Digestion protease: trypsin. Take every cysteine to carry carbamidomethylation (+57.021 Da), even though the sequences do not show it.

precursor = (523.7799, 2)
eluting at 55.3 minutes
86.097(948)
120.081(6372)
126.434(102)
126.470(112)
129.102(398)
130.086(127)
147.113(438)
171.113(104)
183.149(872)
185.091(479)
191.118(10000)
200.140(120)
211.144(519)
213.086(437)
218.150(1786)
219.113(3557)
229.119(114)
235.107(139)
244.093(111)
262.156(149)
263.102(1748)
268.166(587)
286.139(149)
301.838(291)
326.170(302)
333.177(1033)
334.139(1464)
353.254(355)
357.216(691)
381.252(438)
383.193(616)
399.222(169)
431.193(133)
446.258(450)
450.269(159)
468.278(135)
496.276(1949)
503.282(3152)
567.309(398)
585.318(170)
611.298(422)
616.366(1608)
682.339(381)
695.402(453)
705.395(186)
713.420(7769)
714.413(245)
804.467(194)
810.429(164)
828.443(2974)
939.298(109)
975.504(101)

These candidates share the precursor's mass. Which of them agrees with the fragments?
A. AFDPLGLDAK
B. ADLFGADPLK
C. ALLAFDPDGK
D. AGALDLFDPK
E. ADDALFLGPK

Answer A: AFDPLGLDAK. Series b and y, matched ions: 13 for A, 2 for B, 2 for C, 2 for D and 2 for E.

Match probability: 0.99
Assigned peaks: a2 191.118; y7 713.420; imm F 120.081; b2 219.113; y5 503.282; y8 828.443; internal PLGLD 496.276; y2 218.150; internal FD 263.102; y6 616.366; b3 334.139; y3 333.177; imm L/I 86.097; internal PL-28 183.149; y7^2 357.216; internal DPLG 383.193; internal PLG 268.166; internal PL 211.144; internal DP-28 185.091; y7-18 695.402; y4 446.258; y1 147.113; internal PLGL 381.252; internal DP 213.086; y1-18 129.102; internal DPL 326.170; internal LGLD 399.222; y8-18 810.429; internal GLD 286.139; internal FD-28 235.107; b4 431.193; y1-17 130.086; y2-18 200.140; internal LD 229.119; internal LG 171.113; y9 975.504